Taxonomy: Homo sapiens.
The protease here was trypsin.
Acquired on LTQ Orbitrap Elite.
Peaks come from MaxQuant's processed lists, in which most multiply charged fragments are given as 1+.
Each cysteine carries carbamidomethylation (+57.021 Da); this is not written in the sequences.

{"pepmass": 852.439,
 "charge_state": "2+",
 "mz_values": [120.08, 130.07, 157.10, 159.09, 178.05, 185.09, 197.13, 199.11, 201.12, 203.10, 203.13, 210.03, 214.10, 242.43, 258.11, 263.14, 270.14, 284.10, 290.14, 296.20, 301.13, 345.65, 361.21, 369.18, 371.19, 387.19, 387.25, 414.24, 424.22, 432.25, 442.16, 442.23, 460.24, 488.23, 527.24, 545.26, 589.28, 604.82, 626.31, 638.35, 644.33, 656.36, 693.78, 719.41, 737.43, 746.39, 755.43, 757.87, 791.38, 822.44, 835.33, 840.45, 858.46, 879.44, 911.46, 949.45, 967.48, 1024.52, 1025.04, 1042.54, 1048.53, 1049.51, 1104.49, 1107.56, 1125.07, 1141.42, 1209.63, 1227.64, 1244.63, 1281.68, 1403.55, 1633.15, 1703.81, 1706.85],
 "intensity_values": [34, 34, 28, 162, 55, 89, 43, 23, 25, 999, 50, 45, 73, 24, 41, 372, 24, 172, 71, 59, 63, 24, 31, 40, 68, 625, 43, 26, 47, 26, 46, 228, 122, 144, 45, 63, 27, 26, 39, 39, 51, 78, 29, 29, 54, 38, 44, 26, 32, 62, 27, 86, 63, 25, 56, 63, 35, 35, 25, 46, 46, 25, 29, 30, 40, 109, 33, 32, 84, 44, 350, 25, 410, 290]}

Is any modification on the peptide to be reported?
Negative.

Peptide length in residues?
18 amino acid residues.

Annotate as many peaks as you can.
| m/z | ion |
|---|---|
| 203.10 | y2 +PS |
| 290.14 | y3 +S |
| 387.19 | y4 +P |
| 488.23 | y5 +T |
| 589.28 | y6 +T |
| 791.38 | y8 +TT |
| 949.45 | y10 +GT |
| 1048.53 | y11 +V |
| 1244.63 | y13 +PV |
| 460.24 | b5 |
| 656.36 | b7 +PV |
| 755.43 | b8 +V |
| 185.09 | y2-H2O |
| 369.18 | y4-H2O |
| 258.11 | b3-H2O |
| 371.19 | b4-H2O |
| 442.23 | b5-H2O |
| 638.35 | b7-H2O |
| 737.43 | b8-H2O |
| 432.25 | a5 |
| 157.10 | internal VG |
| 197.13 | internal PV |
| 199.11 | internal TP |
| 201.12 | internal SL |
| 296.20 | internal PVV |

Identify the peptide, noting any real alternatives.
TSSLAPVVGTTTTTPSPS
Estimated probability: 99%

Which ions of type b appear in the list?
b5, b7 and b8.

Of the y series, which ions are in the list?
y2, y3, y4, y5, y6, y8, y10, y11 and y13.